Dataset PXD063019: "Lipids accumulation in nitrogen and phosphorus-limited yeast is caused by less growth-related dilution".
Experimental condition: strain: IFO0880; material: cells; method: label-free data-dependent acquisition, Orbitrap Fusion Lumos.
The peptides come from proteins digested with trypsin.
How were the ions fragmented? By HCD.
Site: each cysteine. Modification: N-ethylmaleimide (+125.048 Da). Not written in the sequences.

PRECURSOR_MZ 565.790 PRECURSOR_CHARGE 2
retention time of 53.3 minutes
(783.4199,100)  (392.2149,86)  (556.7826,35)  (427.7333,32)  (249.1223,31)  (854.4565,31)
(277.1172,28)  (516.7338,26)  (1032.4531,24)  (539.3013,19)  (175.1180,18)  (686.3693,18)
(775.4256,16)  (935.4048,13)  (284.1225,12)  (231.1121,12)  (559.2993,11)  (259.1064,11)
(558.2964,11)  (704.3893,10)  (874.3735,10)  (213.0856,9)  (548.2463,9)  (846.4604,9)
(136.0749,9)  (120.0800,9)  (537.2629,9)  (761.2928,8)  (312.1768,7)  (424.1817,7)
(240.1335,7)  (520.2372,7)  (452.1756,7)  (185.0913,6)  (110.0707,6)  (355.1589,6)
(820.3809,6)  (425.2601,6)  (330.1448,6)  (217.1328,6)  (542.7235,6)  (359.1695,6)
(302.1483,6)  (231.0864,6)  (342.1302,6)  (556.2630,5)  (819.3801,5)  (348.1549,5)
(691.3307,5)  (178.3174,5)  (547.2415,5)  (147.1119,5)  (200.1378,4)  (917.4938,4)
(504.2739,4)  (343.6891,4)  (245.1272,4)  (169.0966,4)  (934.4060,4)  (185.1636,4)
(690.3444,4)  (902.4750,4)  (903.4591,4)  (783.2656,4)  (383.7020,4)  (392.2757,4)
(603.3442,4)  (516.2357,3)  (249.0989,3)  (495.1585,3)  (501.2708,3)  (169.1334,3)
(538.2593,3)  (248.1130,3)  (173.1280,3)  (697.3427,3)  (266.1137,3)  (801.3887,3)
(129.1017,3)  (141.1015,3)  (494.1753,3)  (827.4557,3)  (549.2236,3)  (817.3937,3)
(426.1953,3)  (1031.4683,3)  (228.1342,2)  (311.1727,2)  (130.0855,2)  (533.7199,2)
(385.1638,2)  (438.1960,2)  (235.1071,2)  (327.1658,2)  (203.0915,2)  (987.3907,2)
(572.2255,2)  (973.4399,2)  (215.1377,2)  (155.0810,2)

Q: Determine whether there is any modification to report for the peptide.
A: Nope.

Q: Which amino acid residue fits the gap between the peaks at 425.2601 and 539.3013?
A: Difference 114.0412, in line with asparagine (N) (residue mass 114.0429).

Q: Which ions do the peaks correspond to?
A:
- y1, 175.1180
- y2, 312.1768
- y3, 425.2601
- y4, 539.3013
- y5, 686.3693
- y5++, 343.6891
- y6, 783.4199
- y6++, 392.2149
- y7, 854.4565
- y7++, 427.7333
- y8++, 501.2708
- b2, 277.1172
- b3, 348.1549
- y6-NH3++, 383.7020
- b2-H2O, 259.1064
- b3-H2O, 330.1448
- b7-H2O, 801.3887
- a2, 249.1223
- p-H2O++, 556.7826
- internal-AP-CO, 141.1015
- internal-AP, 169.0966
- internal-NL-CO, 200.1378
- internal-PF-CO, 217.1328
- internal-NL, 228.1342
- internal-PF, 245.1272
- internal-PFN, 359.1695
- H immonium, 110.0707
- F immonium, 120.0800

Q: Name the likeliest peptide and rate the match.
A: EFAPFNLHR - 99%

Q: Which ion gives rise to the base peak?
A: What appears at m/z 783.4199 is y6, namely the last 6 residues (PFNLHR), charge 1+.